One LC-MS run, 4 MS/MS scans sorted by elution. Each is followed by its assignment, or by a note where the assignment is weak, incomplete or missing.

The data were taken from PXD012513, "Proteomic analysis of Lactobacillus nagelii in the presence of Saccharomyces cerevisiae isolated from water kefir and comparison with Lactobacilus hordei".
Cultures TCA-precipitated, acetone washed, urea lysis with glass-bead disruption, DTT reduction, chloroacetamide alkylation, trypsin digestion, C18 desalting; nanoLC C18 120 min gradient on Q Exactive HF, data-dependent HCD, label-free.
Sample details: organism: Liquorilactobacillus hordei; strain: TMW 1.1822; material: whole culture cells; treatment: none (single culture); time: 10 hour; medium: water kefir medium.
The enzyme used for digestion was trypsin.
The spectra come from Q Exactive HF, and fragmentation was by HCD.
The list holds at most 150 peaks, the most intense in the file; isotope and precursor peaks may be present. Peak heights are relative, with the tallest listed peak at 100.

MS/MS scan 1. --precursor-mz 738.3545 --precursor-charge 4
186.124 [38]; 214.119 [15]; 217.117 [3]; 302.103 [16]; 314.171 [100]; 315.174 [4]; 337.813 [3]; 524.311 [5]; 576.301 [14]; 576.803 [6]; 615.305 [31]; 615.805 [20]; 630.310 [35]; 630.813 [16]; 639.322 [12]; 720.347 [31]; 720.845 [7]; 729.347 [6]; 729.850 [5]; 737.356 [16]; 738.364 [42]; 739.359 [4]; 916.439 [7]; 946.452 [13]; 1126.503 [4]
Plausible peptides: none found

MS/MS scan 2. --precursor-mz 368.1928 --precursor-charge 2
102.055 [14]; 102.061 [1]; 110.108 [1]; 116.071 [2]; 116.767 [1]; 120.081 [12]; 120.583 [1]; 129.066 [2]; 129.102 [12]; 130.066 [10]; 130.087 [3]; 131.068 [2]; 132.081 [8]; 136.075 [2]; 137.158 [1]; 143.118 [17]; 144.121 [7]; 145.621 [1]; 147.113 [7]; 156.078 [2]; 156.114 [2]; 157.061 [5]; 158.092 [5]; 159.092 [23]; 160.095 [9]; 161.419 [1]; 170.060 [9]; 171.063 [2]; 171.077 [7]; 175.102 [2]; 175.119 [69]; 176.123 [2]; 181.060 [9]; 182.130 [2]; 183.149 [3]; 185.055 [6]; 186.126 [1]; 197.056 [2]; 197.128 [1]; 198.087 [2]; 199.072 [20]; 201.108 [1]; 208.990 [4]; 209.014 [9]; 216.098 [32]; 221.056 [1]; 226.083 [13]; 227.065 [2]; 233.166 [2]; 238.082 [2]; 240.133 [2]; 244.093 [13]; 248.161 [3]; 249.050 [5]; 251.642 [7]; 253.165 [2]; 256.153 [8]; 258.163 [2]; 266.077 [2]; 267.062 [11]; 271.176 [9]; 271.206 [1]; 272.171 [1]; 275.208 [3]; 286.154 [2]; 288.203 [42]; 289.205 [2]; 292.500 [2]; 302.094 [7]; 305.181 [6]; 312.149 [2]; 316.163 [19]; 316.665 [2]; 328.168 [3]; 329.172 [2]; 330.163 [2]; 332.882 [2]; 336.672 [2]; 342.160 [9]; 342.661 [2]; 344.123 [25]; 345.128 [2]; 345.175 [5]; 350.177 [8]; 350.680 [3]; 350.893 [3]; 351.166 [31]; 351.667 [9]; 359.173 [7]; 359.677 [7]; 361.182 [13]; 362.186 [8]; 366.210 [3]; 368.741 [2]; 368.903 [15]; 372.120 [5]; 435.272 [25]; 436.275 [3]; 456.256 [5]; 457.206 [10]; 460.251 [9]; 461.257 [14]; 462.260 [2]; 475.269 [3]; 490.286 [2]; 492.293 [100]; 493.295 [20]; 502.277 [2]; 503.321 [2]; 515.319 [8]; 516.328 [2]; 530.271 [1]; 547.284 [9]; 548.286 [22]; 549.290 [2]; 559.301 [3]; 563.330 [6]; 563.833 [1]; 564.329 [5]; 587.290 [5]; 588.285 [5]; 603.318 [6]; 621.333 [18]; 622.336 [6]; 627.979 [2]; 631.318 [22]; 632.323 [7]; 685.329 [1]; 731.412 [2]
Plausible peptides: unknown

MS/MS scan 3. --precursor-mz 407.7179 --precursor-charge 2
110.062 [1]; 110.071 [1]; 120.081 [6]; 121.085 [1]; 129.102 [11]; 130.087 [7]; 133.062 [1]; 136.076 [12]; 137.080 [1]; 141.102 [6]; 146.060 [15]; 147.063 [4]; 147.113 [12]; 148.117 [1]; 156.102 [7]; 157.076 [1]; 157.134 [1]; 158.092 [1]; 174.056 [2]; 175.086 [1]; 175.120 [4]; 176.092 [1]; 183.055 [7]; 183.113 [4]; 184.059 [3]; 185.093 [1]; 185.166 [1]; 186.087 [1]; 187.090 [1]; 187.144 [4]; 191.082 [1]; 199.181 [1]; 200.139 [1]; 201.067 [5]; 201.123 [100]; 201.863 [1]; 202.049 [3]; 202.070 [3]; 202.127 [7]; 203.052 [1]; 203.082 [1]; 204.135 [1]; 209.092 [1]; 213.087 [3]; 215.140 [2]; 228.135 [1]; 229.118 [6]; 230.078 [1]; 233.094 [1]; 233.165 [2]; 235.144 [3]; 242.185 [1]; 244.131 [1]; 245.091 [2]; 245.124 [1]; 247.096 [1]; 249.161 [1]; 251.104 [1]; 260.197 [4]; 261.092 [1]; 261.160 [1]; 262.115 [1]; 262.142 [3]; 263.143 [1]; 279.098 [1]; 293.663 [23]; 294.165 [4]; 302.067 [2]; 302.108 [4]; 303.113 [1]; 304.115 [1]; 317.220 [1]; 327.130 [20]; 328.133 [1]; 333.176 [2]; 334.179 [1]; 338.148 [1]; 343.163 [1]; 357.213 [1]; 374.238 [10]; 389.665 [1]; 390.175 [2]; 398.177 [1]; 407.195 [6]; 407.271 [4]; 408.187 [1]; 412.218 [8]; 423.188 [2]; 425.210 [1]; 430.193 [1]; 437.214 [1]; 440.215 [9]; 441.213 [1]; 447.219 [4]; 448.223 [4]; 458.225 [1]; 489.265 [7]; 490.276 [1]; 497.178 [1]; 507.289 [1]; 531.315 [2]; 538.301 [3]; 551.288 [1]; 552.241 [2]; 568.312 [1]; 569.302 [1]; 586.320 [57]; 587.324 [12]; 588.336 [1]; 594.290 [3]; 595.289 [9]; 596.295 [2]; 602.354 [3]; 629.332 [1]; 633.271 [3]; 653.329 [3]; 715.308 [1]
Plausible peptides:
  DIPDNLK - high
Precursor mass error: -2.4 ppm | Species: Liquorilactobacillus hordei | Order not fixed by the main ion series: D1-I2
Fragment matches: y1-H2O (129.102), y1-NH3 (130.087), y1 (147.113), y1 M+1 (148.117), internal-PD-CO (185.093), internal-NL-CO (200.139), a2 (201.123), internal-PD (213.087), internal-NL (228.135), b2 (229.118), internal-DN (230.078), y2-H2O (242.185), y2 (260.197), y5++ (293.663), y5++ M+1 (294.165), internal-PDN (327.130), internal-PDN M+1 (328.133), internal-DNL (343.163), y3-NH3 (357.213), y3 (374.238), b4-H2O (423.188), internal-IPDN (440.215), y4 (489.265), y5-H2O (568.312), y5 (586.320), y5 M+1 (587.324)

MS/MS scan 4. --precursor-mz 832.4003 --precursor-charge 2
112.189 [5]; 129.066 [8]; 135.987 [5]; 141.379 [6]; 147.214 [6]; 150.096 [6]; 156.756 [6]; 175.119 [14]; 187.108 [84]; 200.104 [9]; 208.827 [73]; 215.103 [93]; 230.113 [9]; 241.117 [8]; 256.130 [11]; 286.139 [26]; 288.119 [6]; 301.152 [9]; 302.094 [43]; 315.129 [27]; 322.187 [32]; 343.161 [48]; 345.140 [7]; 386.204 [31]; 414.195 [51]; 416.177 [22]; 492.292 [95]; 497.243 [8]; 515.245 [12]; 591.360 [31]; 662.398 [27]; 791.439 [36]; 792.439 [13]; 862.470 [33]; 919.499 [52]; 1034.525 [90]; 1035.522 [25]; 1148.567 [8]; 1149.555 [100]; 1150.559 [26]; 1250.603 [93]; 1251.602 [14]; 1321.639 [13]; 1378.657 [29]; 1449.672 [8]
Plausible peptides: no confident match
Seems to contain ions of: DVAGATDNGAEAVGLFR, charge 2, m/z 831.91; its peaks: y1 (175.119), b2 (215.103), b3 (286.139), y2 (322.187), b4 (343.161), b5 (414.195), y4 (492.292), b6 (515.245), y5 (591.360), y6 (662.398), y7 (791.439), y9 (919.499), y11 (1148.567)